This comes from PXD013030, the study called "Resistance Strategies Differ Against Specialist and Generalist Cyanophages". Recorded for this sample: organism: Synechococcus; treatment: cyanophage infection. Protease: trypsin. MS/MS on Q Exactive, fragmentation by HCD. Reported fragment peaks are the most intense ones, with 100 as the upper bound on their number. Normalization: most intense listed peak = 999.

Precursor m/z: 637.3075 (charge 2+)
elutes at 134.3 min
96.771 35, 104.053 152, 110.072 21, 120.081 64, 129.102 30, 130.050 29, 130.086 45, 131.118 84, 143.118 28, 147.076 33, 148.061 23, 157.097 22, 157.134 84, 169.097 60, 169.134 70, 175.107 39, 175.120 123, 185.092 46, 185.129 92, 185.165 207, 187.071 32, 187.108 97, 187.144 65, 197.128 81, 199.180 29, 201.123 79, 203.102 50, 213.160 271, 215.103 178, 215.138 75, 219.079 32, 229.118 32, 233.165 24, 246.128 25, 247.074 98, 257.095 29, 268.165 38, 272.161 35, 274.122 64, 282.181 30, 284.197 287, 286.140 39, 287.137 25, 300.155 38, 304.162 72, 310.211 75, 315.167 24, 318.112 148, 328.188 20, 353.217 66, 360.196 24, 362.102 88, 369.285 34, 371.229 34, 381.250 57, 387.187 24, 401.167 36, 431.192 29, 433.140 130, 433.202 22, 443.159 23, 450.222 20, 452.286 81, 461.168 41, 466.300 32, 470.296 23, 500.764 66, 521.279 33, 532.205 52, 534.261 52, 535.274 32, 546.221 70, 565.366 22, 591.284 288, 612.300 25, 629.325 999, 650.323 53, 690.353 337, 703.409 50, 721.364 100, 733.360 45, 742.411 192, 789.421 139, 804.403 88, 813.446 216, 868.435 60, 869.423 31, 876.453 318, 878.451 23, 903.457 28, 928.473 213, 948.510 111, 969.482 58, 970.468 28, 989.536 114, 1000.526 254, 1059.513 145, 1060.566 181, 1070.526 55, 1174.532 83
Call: VDMDALPVEER
P(correct): 99%
Modifications: none
Elemental formula: C53H88N14O20S
Mass error: -1.2 ppm
Explained intensity: 38%
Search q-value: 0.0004
Measured neutral mass: 1272.600 Da
Identified fragments: 629.325: y5, 813.446: y7, 928.473: y8, 742.411: y6, 215.103: b2, 104.053: imm M, 318.112: internal-MDA, 1059.513: y9, 433.140: internal-DMDA, 175.120: y1, 187.108: a2, 362.102: internal-DMD, 1174.532: y10, 310.211: internal-LPV, 304.162: y2, 381.250: internal-ALPV, 532.205: b5, 461.168: b4, 300.155: internal-DAL, 282.181: internal-ALP, 431.192: internal-MDAL, 970.468: b9, 612.300: y5-NH3, 287.137: y2-NH3, 315.167: y5²⁺, 443.159: b4-H2O, 433.202: y3